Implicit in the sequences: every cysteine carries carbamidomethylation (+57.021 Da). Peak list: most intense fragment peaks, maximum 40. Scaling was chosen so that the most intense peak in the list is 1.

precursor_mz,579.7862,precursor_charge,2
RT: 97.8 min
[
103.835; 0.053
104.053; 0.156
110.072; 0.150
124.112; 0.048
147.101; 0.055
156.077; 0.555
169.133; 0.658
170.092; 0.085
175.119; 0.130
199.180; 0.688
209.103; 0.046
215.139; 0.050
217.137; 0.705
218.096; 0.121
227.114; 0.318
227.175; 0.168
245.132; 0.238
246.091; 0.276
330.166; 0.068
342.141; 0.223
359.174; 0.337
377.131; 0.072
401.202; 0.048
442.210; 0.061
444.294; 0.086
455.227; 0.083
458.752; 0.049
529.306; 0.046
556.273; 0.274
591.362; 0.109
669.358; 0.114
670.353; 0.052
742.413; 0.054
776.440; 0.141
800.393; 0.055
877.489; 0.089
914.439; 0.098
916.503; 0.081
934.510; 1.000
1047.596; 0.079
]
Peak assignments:
  156.077 y1
  227.114 y2
  342.141 y3
  455.227 y4
  556.273 y5
  669.358 y6
  800.393 y7
  914.439 y8
  245.132 b2
  359.174 b3
  209.103 y2-18
  217.137 a2
  215.139 internal-IT
  218.096 internal-MN-28
  246.091 internal-MN
  330.166 internal-TID
  377.131 internal-MNM
  401.202 internal-TIDA
  104.053 immonium M
  110.072 immonium H
Matches:
1. IMNMITIDAH | 99%
Mods: none
Elemental formula: C49H83N13O15S2
Calculated mass: 1157.5573 Da
Mass error: +0.5 ppm
Cleavages seen: 8 of 9
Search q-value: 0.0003
Measured neutral mass: 1157.558 Da
Peptide ends: one end was not made by the enzyme
Residues the ladder does not order: I1-M2

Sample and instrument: Sampled organism(s): Chlamydomonas reinhardtii. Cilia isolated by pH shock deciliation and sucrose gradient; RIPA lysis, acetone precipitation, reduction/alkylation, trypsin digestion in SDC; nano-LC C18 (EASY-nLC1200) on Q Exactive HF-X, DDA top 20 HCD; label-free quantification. The sample: strain: 21gr (CC-1690, mt+); genotype: wild type; material: cilia. Proteolysis: trypsin. Tandem mass spectra were obtained by HCD.